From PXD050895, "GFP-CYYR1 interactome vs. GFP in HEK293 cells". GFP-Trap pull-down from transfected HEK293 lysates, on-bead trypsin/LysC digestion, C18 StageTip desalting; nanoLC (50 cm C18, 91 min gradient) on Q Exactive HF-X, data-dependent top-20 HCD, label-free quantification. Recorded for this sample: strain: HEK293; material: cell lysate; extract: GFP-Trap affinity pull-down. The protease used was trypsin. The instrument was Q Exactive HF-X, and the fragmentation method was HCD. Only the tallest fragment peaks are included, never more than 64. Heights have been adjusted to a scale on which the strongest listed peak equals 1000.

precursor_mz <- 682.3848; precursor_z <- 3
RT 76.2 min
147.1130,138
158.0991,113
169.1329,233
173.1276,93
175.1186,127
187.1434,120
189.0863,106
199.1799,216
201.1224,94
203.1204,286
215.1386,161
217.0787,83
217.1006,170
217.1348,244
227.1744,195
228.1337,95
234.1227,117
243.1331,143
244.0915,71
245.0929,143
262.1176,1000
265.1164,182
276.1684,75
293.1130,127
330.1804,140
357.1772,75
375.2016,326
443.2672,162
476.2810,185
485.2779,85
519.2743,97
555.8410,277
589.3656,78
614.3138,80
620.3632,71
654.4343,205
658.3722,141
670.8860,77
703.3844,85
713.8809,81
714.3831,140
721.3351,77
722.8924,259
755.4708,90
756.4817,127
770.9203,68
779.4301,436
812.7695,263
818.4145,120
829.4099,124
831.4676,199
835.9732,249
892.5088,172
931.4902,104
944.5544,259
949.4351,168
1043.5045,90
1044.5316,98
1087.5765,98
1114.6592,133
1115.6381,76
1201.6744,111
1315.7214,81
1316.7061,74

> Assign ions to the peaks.
147.1130,y1 +K
476.2810,y4 +SNK
589.3656,y5 +I
831.4676,y7 +NQ
944.5544,y8 +L
1114.6592,y10 +GI
1201.6744,y11 +S
1315.7214,y12 +N
658.3722,y12++
722.8924,y13++ +E
779.4301,y14++ +L
835.9732,y15++ +L
892.5088,y16++ +L
262.1176,b2 +FN
375.2016,b3 +L
931.4902,b8
713.8809,y13-H2O++
714.3831,y13-NH3++
770.9203,y14-NH3++
245.0929,b2-NH3
234.1227,a2
173.1276,internal-IS-CO
199.1799,internal-LL-CO
201.1224,internal-IS
215.1386,internal-LE-CO
227.1744,internal-LL
228.1337,internal-NL
243.1331,internal-LE
244.0915,internal-EN
357.1772,internal-LEN

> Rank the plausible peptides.
FNLLLENSGILNQISNKK
Confidence in the match: near certain, 99%

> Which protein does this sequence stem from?
Uncharacterized protein C5orf34 (C5orf34, Q96MH7), residues 572 to 589.

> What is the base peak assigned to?
The ion b2 gives the peak at m/z 262.1176; it corresponds to the first 2 residues (FN), charge 1+.